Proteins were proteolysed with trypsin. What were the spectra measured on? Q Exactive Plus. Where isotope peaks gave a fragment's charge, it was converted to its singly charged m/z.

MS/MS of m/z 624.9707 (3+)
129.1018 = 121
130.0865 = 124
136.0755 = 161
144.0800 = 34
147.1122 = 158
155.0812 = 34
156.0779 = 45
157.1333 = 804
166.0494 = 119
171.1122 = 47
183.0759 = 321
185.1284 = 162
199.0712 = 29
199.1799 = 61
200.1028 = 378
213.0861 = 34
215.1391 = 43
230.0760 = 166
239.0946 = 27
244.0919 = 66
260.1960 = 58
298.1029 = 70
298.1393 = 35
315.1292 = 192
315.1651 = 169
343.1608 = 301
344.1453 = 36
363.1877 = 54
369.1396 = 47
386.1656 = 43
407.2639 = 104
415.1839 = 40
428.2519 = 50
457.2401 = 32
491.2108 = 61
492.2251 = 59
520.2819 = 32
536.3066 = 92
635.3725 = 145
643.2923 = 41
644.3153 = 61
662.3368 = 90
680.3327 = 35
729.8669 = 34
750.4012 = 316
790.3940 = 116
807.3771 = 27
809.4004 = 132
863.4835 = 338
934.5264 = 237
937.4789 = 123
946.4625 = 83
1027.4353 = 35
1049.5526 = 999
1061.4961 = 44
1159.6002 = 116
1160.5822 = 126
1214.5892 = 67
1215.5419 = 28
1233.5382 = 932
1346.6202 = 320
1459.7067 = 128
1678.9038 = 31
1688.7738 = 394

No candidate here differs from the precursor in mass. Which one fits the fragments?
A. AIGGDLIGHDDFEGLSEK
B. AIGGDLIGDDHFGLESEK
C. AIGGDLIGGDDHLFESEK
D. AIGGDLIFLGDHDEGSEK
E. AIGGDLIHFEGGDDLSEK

Which one? B, AIGGDLIGDDHFGLESEK. The b and y ion matches total 9 for A, 12 for B, 8 for C, 7 for D and 7 for E.

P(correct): 0.99
Peak assignments:
* 147.1122 = y1
* 363.1877 = y3
* 492.2251 = y4
* 662.3368 = y6
* 809.4004 = y7
* 946.4625 = y8
* 1061.4961 = y9
* 1233.5382 = y11
* 1346.6202 = y12
* 1459.7067 = y13
* 1688.7738 = y16
* 185.1284 = b2
* 129.1018 = y1-H2O
* 130.0865 = y1-NH3
* 807.3771 = y15-H2O^2+
* 157.1333 = a2
* 230.0760 = internal-GGD
* 343.1608 = internal-IGGD